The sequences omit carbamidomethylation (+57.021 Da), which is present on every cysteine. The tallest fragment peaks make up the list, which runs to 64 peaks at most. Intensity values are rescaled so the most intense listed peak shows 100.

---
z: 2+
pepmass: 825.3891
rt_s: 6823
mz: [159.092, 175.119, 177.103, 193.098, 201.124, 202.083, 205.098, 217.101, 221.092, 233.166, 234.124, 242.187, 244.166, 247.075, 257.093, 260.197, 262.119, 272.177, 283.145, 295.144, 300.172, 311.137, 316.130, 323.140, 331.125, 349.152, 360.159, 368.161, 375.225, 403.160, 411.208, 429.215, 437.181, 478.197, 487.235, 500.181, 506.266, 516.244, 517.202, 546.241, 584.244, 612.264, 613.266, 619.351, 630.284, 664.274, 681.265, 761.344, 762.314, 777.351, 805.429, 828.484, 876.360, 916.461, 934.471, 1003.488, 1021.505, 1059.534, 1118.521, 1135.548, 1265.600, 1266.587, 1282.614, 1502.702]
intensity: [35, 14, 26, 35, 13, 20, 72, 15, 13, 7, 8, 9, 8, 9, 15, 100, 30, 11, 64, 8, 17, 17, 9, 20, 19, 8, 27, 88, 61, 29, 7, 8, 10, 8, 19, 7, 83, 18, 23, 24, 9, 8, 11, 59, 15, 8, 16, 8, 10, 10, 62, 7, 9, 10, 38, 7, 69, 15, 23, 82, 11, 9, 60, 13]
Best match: FGYFNSEWLMDLK - confident, 99%
PTMs: none
Formula: C79H108N16O21S
Explained intensity: 82%
Bond coverage: 11 of 12
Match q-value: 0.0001
Protein match: Uncharacterized protein (A0A8R1WG48)
Protein positions: 584-596
Stretches of unproven order: L12-K13
Fragment matches: 159.092: imm. W, 177.103: a2, 193.098: internal GY-CO, 202.083: internal NS, 205.098: b2, 221.092: internal GY, 234.124: internal FN-CO, 242.187: y2-H2O, 247.075: internal MD, 260.197: y2, 262.119: internal FN, 272.177: internal WL-CO, 283.145: internal YF-CO, 300.172: internal WL, 311.137: internal YF, 316.130: internal EW, 331.125: internal NSE, 349.152: internal FNS, 360.159: internal LMD, 368.161: b3, 375.225: y3, 403.160: internal SEW, 429.215: internal EWL, 478.197: internal FNSE, 506.266: y4, 516.244: internal SEWL, 517.202: internal NSEW, 546.241: internal WLMD, 619.351: y5, 805.429: y6, 916.461: y7-H2O, 934.471: y7, 1003.488: y8-H2O, 1021.505: y8, 1118.521: y9-NH3, 1135.548: y9, 1265.600: y10-NH3, 1282.614: y10, 1502.702: y12

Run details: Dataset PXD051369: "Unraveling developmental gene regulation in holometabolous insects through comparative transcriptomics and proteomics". The sample material stems from Bombyx mori. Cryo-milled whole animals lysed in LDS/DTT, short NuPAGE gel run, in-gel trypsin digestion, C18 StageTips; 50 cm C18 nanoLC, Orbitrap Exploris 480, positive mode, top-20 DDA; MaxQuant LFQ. Sample details: material: whole animal; time: egg, freshly laid (white); stage: egg. Proteolysis: trypsin. Precursors were fragmented using HCD; instrument: Orbitrap Exploris 480.